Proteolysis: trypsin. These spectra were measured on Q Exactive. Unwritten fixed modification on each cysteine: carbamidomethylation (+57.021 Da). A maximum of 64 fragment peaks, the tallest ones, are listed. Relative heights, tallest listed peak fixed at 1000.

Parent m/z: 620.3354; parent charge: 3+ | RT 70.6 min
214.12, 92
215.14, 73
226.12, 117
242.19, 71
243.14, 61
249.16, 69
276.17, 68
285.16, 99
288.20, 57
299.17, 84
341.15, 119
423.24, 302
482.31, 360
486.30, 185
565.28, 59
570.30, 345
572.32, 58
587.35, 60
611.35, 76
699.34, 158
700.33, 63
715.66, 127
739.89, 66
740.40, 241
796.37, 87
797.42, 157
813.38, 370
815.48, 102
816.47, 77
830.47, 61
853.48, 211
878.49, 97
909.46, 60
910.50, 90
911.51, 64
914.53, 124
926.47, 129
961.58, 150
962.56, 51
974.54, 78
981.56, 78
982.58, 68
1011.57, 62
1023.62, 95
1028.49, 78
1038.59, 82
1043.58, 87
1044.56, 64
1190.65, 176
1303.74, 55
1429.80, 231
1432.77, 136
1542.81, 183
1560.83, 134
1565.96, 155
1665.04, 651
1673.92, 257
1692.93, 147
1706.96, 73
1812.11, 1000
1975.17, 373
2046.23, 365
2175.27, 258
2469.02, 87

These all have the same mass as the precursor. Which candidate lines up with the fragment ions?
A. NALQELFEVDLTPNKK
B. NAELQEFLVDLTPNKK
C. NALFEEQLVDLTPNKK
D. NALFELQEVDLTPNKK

NALQELFEVDLTPNKK, labeled A. Matched ions (b and y): 10 for A, 5 for B, 6 for C and 7 for D.

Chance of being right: 99%
Peak labels:
1673.92  y14
486.30  y4
1542.81  y13-H2O
1190.65  y10
1432.77  y12
1560.83  y13
914.53  y8
1043.58  y9
299.17  b3
587.35  y5
1303.74  y11